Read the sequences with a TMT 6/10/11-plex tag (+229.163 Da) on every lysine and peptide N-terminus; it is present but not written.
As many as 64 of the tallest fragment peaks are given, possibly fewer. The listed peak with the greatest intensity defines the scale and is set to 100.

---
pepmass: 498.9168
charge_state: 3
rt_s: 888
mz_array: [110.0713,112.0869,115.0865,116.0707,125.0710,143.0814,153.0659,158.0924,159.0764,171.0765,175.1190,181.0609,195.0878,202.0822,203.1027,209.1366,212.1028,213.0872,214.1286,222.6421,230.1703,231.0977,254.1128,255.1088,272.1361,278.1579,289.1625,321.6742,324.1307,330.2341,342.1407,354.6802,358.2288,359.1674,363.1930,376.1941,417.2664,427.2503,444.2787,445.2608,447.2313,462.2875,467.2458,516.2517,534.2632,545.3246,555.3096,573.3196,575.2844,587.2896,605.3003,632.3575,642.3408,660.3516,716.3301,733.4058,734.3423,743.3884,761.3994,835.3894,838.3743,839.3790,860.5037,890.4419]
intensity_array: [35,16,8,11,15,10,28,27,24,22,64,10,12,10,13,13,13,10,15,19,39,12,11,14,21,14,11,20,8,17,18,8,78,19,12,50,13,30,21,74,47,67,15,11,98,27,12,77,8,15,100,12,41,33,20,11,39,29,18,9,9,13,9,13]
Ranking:
#1 QSQSTEASASNR (confidence 0.99)
Modifications: only the fixed ones | Chemical formula: C55[13C]4H100N19[15N]O25 | Monoisotopic mass: 1493.7273 Da | Error: +0.8 ppm | Source protein: E3 ubiquitin-protein ligase RNF115 (RNF115, Q9Y4L5) | Location: 280-291 | Species: Homo sapiens | Observed mass: 1493.729 Da
Marked peaks: 112.09 immonium R-NH3 | 158.09 y1-NH3 | 159.08 internal AS | 175.12 y1 | 202.08 internal SN | 203.10 internal TE-CO | 213.09 internal TE-H2O | 230.17 tag ion | 231.10 internal TE | 272.14 y2-NH3 | 289.16 y2 | 330.23 a1 | 358.23 b1 | 359.17 y3-NH3 | 376.19 y3 | 417.27 a2 | 427.25 b2-H2O | 445.26 b2 | 447.23 y4 | 516.25 y5-H2O | 534.26 y5 | 545.32 a3 | 555.31 b3-H2O | 573.32 b3 | 587.29 y6-H2O | 605.30 y6 | 632.36 a4 | 642.34 b4-H2O | 660.35 b4 | 716.33 y7-H2O | 733.41 a5 | 734.34 y7 | 743.39 b5-H2O | 761.40 b5 | 835.39 y8 | 890.44 b6

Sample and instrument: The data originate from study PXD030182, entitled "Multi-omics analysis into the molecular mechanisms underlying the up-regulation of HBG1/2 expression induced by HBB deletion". In terms of species, the sample is from Homo sapiens. Recorded for this sample: strain: HUDEP2; material: cells; mixed conditions: wild type and HBB knockout. Peptides were produced with trypsin as the protease. MS/MS on LTQ Orbitrap, fragmentation by HCD.